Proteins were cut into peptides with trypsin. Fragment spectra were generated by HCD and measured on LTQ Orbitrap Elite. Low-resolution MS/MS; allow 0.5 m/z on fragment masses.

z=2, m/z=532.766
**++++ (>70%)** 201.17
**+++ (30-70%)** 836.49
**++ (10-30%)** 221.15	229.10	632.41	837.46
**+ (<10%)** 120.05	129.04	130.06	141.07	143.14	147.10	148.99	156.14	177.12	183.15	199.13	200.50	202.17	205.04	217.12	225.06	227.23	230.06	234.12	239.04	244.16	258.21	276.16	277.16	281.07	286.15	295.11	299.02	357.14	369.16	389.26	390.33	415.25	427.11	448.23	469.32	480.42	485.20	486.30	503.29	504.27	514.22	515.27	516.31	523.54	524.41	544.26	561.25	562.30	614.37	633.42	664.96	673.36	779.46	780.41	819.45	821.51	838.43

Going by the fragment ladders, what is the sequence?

Precursor m/z 532.766, charge 2+, neutral mass 1063.517 Da.

Here is the y series, read from the C-terminus and starting from water plus a proton (19.018):
y1 147.10: +128.08 = K/Q
y2 276.16: +129.06 = E
y3 389.26: +113.10 = L/I
y4 503.29: +114.03 = N
y5 632.41: +129.12 = E
y6 779.46: +147.05 = F
y7 836.49: +57.03 = G
From the last y ion to the whole peptide (MH+): 228.03 = a gap, perhaps D + L/I, or E + V, or M + P, or N + N

Here is the b series, read from the N-terminus and starting from a proton (1.007):
b2 229.10: +228.09 = a gap, perhaps D + L/I, or E + V, or M + P, or N + N
b3 286.15: +57.05 = G

Reading, N- to C-terminus: {228.09}GFENLE(K/Q) (unresolved stretches are given as masses). Leu and Ile weigh the same, so both are written L.

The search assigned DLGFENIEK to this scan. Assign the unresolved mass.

DL accounts for the 228.09 gap (calc. 228.111).
Its calculated mass is 1063.519 Da, and the precursor gives 1063.517.

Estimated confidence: 99%
Assignments: 120.05 is immonium F, 129.04 is y1-H2O, 130.06 is y1-NH3, 147.10 is y1, 201.17 is a2, 229.10 is b2, 276.16 is y2, 286.15 is b3, 389.26 is y3, 415.25 is b4-H2O, 503.29 is y4, 504.27 is y4 isotope, 544.26 is b5-H2O, 614.37 is y5-H2O, 632.41 is y5, 633.42 is y5 isotope, 779.46 is y6, 780.41 is y6 isotope, 836.49 is y7, 837.46 is y7 isotope